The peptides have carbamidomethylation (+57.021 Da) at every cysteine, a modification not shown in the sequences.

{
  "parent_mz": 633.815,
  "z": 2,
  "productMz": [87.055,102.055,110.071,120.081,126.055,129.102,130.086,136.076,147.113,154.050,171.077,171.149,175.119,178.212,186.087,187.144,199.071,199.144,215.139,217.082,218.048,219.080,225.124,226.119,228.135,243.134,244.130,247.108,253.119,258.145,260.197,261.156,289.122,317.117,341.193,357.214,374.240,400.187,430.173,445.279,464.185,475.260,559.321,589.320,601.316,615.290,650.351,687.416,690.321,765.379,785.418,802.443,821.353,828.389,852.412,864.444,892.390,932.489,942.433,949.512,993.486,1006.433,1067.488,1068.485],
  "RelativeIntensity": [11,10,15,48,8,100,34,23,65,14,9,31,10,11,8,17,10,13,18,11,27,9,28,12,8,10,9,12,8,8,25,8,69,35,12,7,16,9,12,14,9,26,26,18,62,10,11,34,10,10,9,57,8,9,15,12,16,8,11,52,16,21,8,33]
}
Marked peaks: y1 (147.113) | y2 (261.156) | y3 (374.240) | y5 (650.351) | y6 (765.379) | y7 (852.412) | y9 (1068.485) | b2 (199.144) | y1-H2O (129.102) | y1-NH3 (130.086) | y2-NH3 (244.130) | y3-NH3 (357.214) | a2 (171.149) | N immonium (87.055) | E immonium (102.055) | F immonium (120.081)
Rank 1: VVSESN(+0.98)FEINK
Match confidence: very strong, 99%
Elemental formula: C55H87N13O21
Calculated monoisotopic mass: 1265.6139 Da
Backbone bonds with an ion: 7 of 10
Measured neutral mass: 1265.615 Da
Residues whose order the peaks leave open: S3-E4, F7-E8

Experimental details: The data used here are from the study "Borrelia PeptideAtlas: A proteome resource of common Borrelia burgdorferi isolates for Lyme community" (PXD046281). The sample analysed here came from Borreliella burgdorferi. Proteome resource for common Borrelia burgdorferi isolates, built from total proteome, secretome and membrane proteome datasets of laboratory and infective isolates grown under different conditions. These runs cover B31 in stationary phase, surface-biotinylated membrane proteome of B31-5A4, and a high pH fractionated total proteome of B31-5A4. Sample conditions: run type: fraction series; strain: B31-5A4; extract: total proteome, high pH reversed-phase fractionation; fraction: fraction 7.